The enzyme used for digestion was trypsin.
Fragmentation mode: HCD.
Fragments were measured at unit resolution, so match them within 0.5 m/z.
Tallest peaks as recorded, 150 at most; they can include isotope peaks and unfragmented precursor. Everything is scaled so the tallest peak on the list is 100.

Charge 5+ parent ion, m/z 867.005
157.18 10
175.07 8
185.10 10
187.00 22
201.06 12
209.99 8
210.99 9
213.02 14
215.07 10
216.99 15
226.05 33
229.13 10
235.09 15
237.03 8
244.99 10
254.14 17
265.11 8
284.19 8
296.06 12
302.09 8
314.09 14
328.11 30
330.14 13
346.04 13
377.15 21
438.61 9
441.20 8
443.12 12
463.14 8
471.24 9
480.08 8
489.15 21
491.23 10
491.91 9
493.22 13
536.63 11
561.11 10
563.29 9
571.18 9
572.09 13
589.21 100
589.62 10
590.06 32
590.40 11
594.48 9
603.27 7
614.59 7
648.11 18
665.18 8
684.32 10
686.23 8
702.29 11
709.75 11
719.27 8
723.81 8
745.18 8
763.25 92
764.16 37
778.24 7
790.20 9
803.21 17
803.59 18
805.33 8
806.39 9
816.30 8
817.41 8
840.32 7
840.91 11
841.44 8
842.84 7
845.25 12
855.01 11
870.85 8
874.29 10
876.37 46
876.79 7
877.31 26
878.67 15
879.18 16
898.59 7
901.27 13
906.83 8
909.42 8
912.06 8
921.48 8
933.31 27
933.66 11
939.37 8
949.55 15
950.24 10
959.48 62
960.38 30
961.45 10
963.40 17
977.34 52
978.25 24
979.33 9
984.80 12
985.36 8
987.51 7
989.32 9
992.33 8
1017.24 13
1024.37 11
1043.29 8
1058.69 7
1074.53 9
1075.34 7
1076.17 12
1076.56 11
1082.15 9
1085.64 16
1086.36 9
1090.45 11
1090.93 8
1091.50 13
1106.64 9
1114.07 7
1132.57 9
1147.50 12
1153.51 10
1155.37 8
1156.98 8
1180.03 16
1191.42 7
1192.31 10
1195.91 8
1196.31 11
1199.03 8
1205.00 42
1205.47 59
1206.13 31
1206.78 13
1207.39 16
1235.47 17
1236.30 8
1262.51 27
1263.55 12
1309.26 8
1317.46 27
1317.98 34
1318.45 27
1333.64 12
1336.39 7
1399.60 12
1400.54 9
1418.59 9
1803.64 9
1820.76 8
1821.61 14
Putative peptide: RPC[+57.0215]FSDLTLDETYVPKPFD[-18.0106]GESFTFHADIC[+57.0215]TLPDTEK
Assignment confidence: fair, 65%
Ions assigned: 377.15 is y3 | 589.21 is y5 | 702.29 is y6 | 803.21 is y7 | 963.40 is y8 | 1076.56 is y9 | 1191.42 is y10 | 1262.51 is y11 | 1399.60 is y12 | 1156.98 is y20²⁺ | 1205.00 is y21²⁺ | 1317.98 is y23²⁺ | 254.14 is b2 | 561.11 is b4 | 763.25 is b6 | 876.37 is b7 | 438.61 is b7²⁺ | 977.34 is b8 | 489.15 is b8²⁺ | 1090.45 is b9 | 1205.47 is b10 | 603.27 is b10²⁺ | 1132.57 is b19²⁺ | 571.18 is y5-H2O | 684.32 is y6-H2O | 237.03 is b2-NH3 | 1418.59 is b12-NH3 | 226.05 is a2 | 764.16 is b6 13C | 978.25 is b8 13C | 1263.55 is y11 13C | 1400.54 is y12 13C